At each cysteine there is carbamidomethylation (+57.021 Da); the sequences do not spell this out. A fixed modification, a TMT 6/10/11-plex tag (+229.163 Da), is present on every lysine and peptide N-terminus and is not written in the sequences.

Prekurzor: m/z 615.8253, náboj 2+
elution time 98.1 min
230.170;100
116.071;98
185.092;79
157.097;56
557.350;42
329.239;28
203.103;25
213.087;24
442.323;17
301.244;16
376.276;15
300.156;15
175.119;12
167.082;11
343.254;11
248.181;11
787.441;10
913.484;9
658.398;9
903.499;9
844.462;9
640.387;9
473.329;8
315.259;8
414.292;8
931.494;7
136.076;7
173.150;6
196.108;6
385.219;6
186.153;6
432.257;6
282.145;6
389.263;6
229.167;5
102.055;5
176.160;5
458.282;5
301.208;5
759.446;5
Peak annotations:
imm. E 102.06
y1+ 116.07
y2-H2O+ 185.09
y2+ 203.10
tag ion 230.17
y3-H2O+ 282.15
y3+ 300.16
a1+ 301.24
b1+ 329.24
b2+ 442.32
b3+ 557.35
b4-H2O+ 640.39
b4+ 658.40
a5+ 759.45
b5+ 787.44
b6+ 844.46
a7+ 903.50
b7-H2O+ 913.48
b7+ 931.49
Proposed peptide: VLDTEGSPSP
Est. probability: 0.99
Calculated mass: 1229.6342 Da

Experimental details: Sampled organism(s): Emiliania huxleyi. The digesting enzyme was trypsin. Run on Q Exactive HF, fragmented with HCD.